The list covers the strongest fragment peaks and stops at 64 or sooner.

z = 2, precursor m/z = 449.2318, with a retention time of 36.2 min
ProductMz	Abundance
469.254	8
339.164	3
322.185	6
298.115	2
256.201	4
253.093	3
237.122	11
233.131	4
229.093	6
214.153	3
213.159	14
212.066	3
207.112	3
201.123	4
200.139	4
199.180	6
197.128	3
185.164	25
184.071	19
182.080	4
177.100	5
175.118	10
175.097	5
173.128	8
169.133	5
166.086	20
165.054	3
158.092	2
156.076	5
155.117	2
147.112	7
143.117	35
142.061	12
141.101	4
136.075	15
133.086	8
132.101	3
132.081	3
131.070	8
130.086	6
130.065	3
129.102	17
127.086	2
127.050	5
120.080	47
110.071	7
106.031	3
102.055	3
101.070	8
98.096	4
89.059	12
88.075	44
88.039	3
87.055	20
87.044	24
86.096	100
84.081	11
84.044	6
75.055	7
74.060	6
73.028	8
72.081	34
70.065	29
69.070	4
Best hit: (+57.02)-GNSLFFR
Match probability: 30%
Also possible: none close
Neutral mass: 896.449 Da
Interpreted peaks:
imm(L/I): 86.10
a1: 87.06
imm(F): 120.08
y1-NH3: 158.09
y1: 175.12
b2-NH3: 212.07
b2: 229.09
b3-H2O: 298.12
y2: 322.19
y3: 469.25

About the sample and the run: Proteolytic enzyme: trypsin. The technique used to fragment the peptides was HCD.